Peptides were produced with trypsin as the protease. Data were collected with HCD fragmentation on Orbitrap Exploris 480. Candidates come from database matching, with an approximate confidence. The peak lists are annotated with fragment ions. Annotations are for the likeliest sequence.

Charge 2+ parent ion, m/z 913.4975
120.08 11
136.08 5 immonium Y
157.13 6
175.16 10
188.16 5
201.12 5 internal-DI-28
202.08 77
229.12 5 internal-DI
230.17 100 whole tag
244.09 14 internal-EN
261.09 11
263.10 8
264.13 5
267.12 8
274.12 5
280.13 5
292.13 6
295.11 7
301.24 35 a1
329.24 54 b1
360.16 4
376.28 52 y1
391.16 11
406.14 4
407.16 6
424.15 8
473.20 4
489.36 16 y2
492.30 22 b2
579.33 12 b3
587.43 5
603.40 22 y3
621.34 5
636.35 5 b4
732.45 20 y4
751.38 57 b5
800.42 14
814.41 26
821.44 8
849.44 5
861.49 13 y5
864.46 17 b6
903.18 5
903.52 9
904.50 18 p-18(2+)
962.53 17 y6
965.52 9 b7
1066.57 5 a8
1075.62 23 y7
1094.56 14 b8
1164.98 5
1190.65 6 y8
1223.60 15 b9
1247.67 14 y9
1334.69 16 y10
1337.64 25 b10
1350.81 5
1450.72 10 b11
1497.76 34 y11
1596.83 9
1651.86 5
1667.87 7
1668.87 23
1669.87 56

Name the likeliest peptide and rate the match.
- (+229.16)-VYSGDITEENIK(+229.16), probability 99%

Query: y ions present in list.
y1, y2, y3, y4, y5, y6, y7, y8, y9, y10 and y11.

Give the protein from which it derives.
CTP synthase (pyrG, A0A1Z3W4R2, Chryseobacterium indologenes), residues 333 to 344.

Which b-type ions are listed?
b1, b2, b3, b4, b5, b6, b7, b8, b9, b10 and b11.